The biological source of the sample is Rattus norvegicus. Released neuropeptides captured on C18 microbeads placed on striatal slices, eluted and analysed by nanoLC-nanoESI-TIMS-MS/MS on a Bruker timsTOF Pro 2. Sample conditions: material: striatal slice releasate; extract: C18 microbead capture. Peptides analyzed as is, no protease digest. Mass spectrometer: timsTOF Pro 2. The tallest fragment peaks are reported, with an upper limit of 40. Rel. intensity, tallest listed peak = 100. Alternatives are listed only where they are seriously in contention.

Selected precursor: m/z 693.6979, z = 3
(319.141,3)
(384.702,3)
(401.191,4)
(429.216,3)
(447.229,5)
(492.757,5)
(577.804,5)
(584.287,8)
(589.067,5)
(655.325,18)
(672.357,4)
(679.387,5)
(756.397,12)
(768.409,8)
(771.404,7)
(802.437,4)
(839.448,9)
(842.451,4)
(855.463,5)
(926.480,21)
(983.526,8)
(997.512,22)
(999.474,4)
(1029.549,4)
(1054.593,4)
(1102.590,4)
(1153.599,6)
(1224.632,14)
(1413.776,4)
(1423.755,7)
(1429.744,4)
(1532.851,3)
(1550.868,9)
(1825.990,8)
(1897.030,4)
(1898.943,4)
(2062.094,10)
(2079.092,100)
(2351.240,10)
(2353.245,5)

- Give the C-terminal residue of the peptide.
  H = histidine.

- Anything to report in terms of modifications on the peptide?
  Yes. To report: cyclisation to pyroglutamate on the N-terminus.

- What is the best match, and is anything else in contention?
  (-17.03)-QAAFQKVVAGVASALAHKYH, 99%

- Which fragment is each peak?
  319.141 y2, 447.229 y3, 584.287 y4, 655.325 y5, 768.409 y6, 384.702 y6^2, 839.448 y7, 997.512 y9, 1224.632 y12, 1550.868 y15, 1825.990 y17, 1897.030 y18, 756.397 b7, 855.463 b8, 983.526 b10, 429.216 y3-18, 1532.851 y15-18, 2079.092 precursor

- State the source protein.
  Hemoglobin subunit beta-2 (P11517), residues 128 to 147 (other genes whose proteins hold it: 4).